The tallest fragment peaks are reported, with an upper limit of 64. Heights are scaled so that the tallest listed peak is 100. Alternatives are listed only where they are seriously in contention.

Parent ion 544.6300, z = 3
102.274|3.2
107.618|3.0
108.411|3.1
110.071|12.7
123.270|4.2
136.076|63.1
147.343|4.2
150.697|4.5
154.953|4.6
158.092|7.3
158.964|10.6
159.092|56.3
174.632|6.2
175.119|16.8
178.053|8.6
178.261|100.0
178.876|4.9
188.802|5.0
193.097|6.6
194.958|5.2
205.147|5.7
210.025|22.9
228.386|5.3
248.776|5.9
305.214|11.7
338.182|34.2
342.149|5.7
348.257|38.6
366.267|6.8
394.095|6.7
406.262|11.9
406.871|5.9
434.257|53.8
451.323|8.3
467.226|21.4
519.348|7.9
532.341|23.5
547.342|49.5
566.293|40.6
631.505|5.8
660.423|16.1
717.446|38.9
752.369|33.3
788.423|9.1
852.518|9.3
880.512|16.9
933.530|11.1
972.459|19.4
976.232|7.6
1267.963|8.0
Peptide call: (tmtpro)-EILGYWVEYR
Confidence in the match: very strong
PTMs: a TMTpro tag on the N-terminus; Chemical formula: C72[13C]7H115N15[15N]2O20; Precursor mass error: +0.1 ppm; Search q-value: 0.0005; Protein: Titin (Ttn, A2ASS6); Location: 32250-32259; Species: Mus musculus; Observed mass: 1630.868 Da; Order not fixed by the main ion series: none
Fragment annotation: 175.119 [y1] | 338.182 [y2] | 467.226 [y3] | 566.293 [y4] | 752.369 [y5] | 972.459 [y7] | 434.257 [b1] | 547.342 [b2] | 660.423 [b3] | 717.446 [b4] | 880.512 [b5] | 158.092 [y1-NH3] | 406.262 [a1] | 519.348 [a2] | 852.518 [a5] | 136.076 [immonium Y] | 159.092 [immonium W] | 305.214 [whole tag]

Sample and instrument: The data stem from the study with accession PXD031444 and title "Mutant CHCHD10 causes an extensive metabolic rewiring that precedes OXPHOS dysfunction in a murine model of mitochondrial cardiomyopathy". Biological source: Mus musculus. Proteins were digested with trypsin. The mass spectrometer used was Orbitrap Fusion Lumos, with HCD as the fragmentation method.